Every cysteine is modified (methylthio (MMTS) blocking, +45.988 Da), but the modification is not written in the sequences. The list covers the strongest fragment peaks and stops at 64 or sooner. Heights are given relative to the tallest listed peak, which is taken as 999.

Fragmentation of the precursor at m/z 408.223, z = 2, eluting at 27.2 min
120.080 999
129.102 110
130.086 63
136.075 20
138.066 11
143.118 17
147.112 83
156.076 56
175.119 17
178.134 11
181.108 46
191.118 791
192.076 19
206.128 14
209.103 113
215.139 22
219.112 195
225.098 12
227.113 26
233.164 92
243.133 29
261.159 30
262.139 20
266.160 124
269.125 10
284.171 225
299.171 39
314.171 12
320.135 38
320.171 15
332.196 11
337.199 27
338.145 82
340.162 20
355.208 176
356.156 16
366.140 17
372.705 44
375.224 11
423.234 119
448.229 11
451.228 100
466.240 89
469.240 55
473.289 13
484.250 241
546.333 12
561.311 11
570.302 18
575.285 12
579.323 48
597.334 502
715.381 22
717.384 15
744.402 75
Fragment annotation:
| m/z | ion |
|---|---|
| 147.112 | y1+ +K |
| 284.171 | y2+ +H |
| 355.208 | y3+ +A |
| 484.250 | y4+ +E |
| 597.334 | y5+ +L |
| 299.171 | y5++ |
| 744.402 | y6+ +F |
| 372.705 | y6++ |
| 219.112 | b2+ +AF |
| 332.196 | b3+ +L |
| 129.102 | y1-H2O+ |
| 130.086 | y1-NH3+ |
| 266.160 | y2-H2O+ |
| 337.199 | y3-H2O+ |
| 466.240 | y4-H2O+ |
| 579.323 | y5-H2O+ |
| 191.118 | a2+ |
| 181.108 | int AH-CO |
| 209.103 | int AH |
| 215.139 | int LE-CO |
| 233.164 | int FL-CO |
| 243.133 | int LE |
| 261.159 | int FL |
| 314.171 | int LEA |
| 320.135 | int EAH-H2O |
| 338.145 | int EAH |
| 451.228 | int LEAH |
| 120.080 | imm. F |
First choice: AFLEAHK (near certain, 99%)
Mods: none | Monoisotopic mass: 814.4337 Da | Backbone bonds with an ion: 6 of 6 | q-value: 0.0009 | Organism: Marchantia polymorpha | Order taken from the database: none

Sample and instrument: Organism: Marchantia polymorpha. Peptides were produced with trypsin as the protease. The spectra come from Orbitrap Exploris 480, and fragmentation was by HCD.